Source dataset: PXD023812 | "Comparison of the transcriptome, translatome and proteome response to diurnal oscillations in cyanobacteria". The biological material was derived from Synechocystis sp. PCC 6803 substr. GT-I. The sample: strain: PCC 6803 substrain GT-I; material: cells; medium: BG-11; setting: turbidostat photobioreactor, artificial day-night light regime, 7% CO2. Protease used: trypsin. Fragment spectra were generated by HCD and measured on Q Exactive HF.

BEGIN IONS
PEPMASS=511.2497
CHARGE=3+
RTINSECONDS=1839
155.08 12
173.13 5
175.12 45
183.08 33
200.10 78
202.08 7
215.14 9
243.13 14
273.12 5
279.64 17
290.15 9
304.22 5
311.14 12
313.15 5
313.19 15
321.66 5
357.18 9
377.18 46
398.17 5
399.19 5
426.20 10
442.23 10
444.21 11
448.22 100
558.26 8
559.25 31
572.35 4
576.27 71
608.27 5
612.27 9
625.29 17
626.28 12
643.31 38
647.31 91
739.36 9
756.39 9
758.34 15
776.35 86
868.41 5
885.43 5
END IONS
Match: AQLENSLEAQASDR
Probability correct: 99%
Alternative assignments: none
Calculated monoisotopic mass: 1530.7274 Da | Precursor mass error: -0.1 ppm | Cleavages seen: 11 of 13 | Source protein: NAD(P)H-quinone oxidoreductase subunit O (ndhO, P74771) | Protein's organism: Synechocystis sp. | Measured neutral mass: 1530.727 Da | Order not fixed by the main ion series: A1-Q2, N5-S6
Fragment matches: 175.12 is y1 | 183.08 is b2-NH3 | 200.10 is b2 | 202.08 is int(NS) | 215.14 is int(LE-CO) | 243.13 is int(LE) | 273.12 is y2-NH3 | 279.64 is y5-H2O^2+ | 290.15 is y2 | 313.19 is b3 | 357.18 is int(LEN) | 377.18 is y3 | 442.23 is b4 | 444.21 is int(LENS) | 448.22 is y4 | 558.26 is y5-H2O | 559.25 is y5-NH3 | 576.27 is y5 | 625.29 is b6-H2O | 626.28 is b6-NH3 | 643.31 is b6 | 647.31 is y6 | 739.36 is b7-NH3 | 756.39 is b7 | 758.34 is y7-H2O | 776.35 is y7 | 868.41 is b8-NH3 | 885.43 is b8